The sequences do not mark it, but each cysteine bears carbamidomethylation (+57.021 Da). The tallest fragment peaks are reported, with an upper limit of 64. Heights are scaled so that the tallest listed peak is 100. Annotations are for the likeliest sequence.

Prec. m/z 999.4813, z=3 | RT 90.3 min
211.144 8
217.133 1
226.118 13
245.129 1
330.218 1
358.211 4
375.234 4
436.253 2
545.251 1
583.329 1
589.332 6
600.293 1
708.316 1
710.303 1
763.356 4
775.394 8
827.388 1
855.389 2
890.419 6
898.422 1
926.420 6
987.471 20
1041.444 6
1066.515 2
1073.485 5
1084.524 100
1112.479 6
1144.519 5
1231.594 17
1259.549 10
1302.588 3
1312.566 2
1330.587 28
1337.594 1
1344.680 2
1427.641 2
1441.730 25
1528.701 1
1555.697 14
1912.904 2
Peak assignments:
- 375.234: y3
- 589.332: y5
- 775.394: y7
- 890.419: y8
- 987.471: y9
- 1084.524: y10
- 1231.594: y11
- 1344.680: y12
- 1441.730: y13
- 600.293: b5
- 763.356: b6
- 926.420: b7
- 1073.485: b8
- 1144.519: b9
- 1259.549: b10
- 1330.587: b11
- 1427.641: b12
- 1555.697: b13
- 1912.904: b16
- 358.211: y3-17
- 1066.515: y10-18
- 1312.566: b11-18
- 1302.588: b23-18^2
- 898.422: a7
- 211.144: int PL
- 217.133: int FP-28
- 226.118: int PQ
- 245.129: int FP
- 436.253: int PQPL
- 545.251: int PFHY
- 708.316: int PFHYY
Peptide matches:
1. AFPFHYYFADAPQPLFPPDADVDTVR 99%
Backbone bonds with an ion: 17 of 25
Organism: Sordaria macrospora
Precursor neutral mass: 2995.422 Da
Order not fixed by the main ion series: A1-H5, A20-D21, V22-D23, T24-R26

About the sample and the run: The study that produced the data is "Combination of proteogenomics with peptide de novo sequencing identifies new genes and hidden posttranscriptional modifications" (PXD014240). Organism: Sordaria macrospora. Recorded for this sample: strain: R19027 (wild type); genotype: wild type; genome: PRJNA391581; material: mycelium; time: 7 days; medium: BMM liquid medium; method: trypsin digestion, pH 8. The proteins were cleaved with trypsin.